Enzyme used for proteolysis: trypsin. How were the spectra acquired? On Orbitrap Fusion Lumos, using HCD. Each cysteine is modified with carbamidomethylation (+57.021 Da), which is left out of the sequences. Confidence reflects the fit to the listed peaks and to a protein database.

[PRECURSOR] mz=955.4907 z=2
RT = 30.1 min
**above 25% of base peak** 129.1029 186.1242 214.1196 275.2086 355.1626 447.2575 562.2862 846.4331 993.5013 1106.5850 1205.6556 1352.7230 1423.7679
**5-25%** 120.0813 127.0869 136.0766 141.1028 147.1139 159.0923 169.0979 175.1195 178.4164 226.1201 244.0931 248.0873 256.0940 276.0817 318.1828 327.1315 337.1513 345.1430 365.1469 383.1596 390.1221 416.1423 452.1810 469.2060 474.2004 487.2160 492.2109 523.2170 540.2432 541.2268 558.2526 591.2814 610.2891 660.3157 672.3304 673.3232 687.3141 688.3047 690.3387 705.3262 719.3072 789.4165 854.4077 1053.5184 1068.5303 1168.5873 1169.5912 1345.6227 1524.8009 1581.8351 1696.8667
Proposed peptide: NVDGTAFVIFGVQDGDKK
Match probability: 99%
Chemical formula: C85H132N22O28; Monoisotopic mass: 1908.9581 Da; Error: +4.6 ppm; Intensity explained: 68%; Bond coverage: 15 of 17; Observed mass: 1908.967 Da
Assigned peaks: [(120.0813, "F immonium"), (129.1029, "y1-H2O"), (147.1139, "y1"), (186.1242, "a2"), (214.1196, "b2"), (244.0931, "int(QD)"), (275.2086, "y2"), (318.1828, "int(AFV)"), (345.1430, "int(DGTA)"), (416.1423, "int(QDGD)"), (447.2575, "y4"), (469.2060, "b5-H2O"), (487.2160, "b5"), (540.2432, "b6-H2O"), (541.2268, "b6-NH3"), (558.2526, "b6"), (562.2862, "y5"), (672.3304, "y6-H2O"), (673.3232, "y6-NH3"), (687.3141, "b7-H2O"), (688.3047, "b7-NH3"), (690.3387, "y6"), (705.3262, "b7"), (789.4165, "y7"), (846.4331, "y8"), (993.5013, "y9"), (1106.5850, "y10"), (1205.6556, "y11"), (1352.7230, "y12"), (1423.7679, "y13"), (1524.8009, "y14"), (1581.8351, "y15"), (1696.8667, "y16")]